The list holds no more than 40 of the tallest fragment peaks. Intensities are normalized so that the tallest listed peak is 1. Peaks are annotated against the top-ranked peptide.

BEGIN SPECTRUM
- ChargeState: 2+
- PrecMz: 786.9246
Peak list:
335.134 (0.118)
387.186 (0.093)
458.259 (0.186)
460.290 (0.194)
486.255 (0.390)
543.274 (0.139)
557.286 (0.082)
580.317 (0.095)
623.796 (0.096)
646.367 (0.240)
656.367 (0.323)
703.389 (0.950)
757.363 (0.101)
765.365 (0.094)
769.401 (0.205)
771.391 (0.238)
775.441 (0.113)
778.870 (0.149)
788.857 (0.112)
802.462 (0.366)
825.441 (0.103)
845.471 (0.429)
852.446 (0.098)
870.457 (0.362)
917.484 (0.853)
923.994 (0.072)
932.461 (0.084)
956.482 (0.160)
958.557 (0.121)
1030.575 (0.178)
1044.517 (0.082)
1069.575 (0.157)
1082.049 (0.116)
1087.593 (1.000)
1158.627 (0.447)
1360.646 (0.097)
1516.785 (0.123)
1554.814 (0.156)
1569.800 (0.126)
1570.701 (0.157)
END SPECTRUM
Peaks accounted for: y9 at 1087.593 | y5 at 703.389 | y7 at 917.484 | y10 at 1158.627 | b5 at 486.255 | y6 at 802.462 | b9 at 870.457 | b7 at 656.367 | y4 at 646.367 | b8 at 771.391 | y3 at 460.290 | a5 at 458.259 | y8 at 1030.575 | y9-H2O at 1069.575 | b6 at 543.274 | b9-H2O at 852.446 | internal-SDLA at 387.186
Sequence: VSDLAGLDVGWK(cm)VR (prob. 0.70) / something else (prob. 0.30)
Measured neutral mass: 1571.835 Da

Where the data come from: Species: Mus musculus. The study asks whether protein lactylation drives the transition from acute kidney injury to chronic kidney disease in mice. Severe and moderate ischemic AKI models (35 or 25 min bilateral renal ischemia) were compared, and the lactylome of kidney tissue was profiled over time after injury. Recorded for this sample: material: kidney. Digestion of the proteins employed trypsin. The mass spectrometer was timsTOF Pro. Note that fragments of known charge are reported as if singly charged.